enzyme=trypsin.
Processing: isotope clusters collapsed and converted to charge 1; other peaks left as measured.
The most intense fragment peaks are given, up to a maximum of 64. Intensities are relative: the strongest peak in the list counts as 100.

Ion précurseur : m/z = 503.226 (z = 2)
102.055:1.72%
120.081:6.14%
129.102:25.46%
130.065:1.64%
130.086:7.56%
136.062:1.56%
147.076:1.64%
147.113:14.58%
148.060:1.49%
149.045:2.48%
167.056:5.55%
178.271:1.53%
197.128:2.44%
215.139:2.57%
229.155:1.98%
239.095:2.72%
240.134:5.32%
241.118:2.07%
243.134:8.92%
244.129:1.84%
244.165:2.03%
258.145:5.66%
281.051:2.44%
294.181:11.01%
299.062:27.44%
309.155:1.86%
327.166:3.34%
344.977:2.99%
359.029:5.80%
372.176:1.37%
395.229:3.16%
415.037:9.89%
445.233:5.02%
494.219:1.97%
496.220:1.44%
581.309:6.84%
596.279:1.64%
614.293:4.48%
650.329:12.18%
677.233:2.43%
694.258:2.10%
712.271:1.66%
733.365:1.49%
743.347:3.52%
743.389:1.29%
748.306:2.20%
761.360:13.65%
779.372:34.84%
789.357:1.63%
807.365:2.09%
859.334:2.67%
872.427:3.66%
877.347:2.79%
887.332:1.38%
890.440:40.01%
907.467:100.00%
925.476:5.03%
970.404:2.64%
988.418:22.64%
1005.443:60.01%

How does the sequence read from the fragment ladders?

The precursor, m/z 503.226 with charge state 2+, has neutral mass 1004.437 Da.

y series, reading in from the C-terminus, initial value water plus a proton (19.018):
y1 147.113: +128.095 = K
y2 294.181: +147.068 = F
y3 395.229: +101.048 = T
y4 581.309: +186.080 = W
y5 748.306: +166.997 = S(+79.97)
y6 877.347: +129.041 = E
Gap from the last y ion to MH+: 128.10 = K

Beginning at a proton (1.007), read the b ions from the N-terminus:
b2 258.145: +257.138 = perhaps E + K, or R + T (order unknown)
b ion 712.271: +454.126 = residues not identified by this step
b ion 859.334: +147.063 = F
From the last b ion to the whole peptide (MH+ - H2O): 128.10 = K

The matching sequence is KES[+79.9663]WTFK, which has a calculated mass of 1004.437 Da.

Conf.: very high
Ions assigned: 147.113 y1 | 294.181 y2 | 395.229 y3 | 581.309 y4 | 748.306 y5 | 877.347 y6 | 258.145 b2 | 712.271 b5 | 859.334 b6 | 129.102 y1-H2O | 130.086 y1-NH3 | 650.329 y5-H3PO4 | 779.372 y6-H3PO4 | 240.134 b2-H2O | 241.118 b2-NH3 | 327.166 b3-H3PO4 | 614.293 b5-H3PO4 | 694.258 b5-H2O | 761.360 b6-H3PO4 | 494.219 precursor-H2O^2+ | 1005.443 precursor | 102.055 Imm-E | 120.081 Imm-F